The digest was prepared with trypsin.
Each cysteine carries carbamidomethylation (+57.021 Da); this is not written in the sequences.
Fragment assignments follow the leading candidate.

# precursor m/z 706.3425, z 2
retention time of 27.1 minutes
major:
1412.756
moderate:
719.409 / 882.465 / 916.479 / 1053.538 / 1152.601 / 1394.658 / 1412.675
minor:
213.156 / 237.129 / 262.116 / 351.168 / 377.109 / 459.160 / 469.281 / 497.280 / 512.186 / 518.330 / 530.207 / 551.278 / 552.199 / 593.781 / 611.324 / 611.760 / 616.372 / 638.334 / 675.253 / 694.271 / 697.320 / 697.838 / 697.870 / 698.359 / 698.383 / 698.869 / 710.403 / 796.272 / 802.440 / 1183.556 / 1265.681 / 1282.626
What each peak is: {"719.409": "y6", "882.465": "y7 +Y", "1183.556": "y10 +DDA", "1282.626": "y11 +V", "530.207": "b5", "675.253": "b6-H2O"}
First choice: EVDDAYMAELKK
Posterior probability: 0.90
Mods: none; Theoretical neutral mass: 1410.6701 Da; Intensity explained: 8%; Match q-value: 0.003
Apparently also in the isolation window: FIVHNGEINTIR (2+, m/z 706.88): b4 497.280, b5 611.324, y5 616.372, y7 802.440, y8 916.479, y9 1053.538, y10 1152.601, y11 1265.681